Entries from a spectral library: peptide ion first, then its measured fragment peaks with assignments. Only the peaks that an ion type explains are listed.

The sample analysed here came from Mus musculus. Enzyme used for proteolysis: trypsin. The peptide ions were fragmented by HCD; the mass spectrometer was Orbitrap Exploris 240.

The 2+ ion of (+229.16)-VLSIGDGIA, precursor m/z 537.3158
145.059 17 int(GD-CO)
171.110 17 int(IG)
173.053 12 int(GD)
203.135 11 y2
230.166 27 intact tag
301.239 11 a1
329.234 35 b1
442.316 24 b2
511.337 15 b3-H2O
529.346 100 b3
614.437 10 a4
642.427 26 b4
699.447 57 b5
814.474 22 b6
843.500 42 a7
871.495 50 b7
Match confidence: almost certain